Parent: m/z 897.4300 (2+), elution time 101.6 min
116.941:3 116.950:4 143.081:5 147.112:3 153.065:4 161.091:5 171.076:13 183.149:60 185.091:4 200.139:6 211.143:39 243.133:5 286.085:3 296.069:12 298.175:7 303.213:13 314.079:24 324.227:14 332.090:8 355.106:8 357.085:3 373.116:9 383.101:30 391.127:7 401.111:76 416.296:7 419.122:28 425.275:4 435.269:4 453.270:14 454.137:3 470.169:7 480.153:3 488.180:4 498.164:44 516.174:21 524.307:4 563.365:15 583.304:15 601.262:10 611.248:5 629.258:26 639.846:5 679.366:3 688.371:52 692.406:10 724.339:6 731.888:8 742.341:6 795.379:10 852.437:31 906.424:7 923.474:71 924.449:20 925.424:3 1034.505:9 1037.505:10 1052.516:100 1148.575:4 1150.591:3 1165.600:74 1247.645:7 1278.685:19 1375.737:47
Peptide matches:
#1 C(pyrocam)STSPLLEAC(cam)EFLRK (70%)
Precursor neutral mass: 1792.845 Da
Peak identities: y1 = 147.112, y2 = 303.213, y3 = 416.296, y4 = 563.365, y5 = 692.406, y6 = 852.437, y7 = 923.474, y8 = 1052.516, y9 = 1165.600, y9++ = 583.304, y10 = 1278.685, y10++ = 639.846, y11 = 1375.737, y11++ = 688.371, y12++ = 731.888, b3 = 332.090, b4 = 419.122, b5 = 516.174, b6 = 629.258, b7 = 742.341, y8-H2O = 1034.505, y9-NH3 = 1148.575, y11-H2O++ = 679.366, b3-H2O = 314.079, b4-H2O = 401.111, b5-H2O = 498.164, b6-H2O = 611.248, a4 = 391.127, a5 = 488.180, a6 = 601.262, internal PL-CO = 183.149, internal SP = 185.091, internal PL = 211.143, internal LE = 243.133, internal SPL = 298.175, internal PLL = 324.227, internal PLLE = 453.270, internal PLLEA = 524.307

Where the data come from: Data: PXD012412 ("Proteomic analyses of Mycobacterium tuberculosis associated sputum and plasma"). The study covers Mycobacterium tuberculosis and Homo sapiens. Recorded for this sample: extract: FASP tryptic digest. Protein digestion was performed with trypsin. The measurements used Q Exactive as the mass spectrometer and HCD for fragmentation.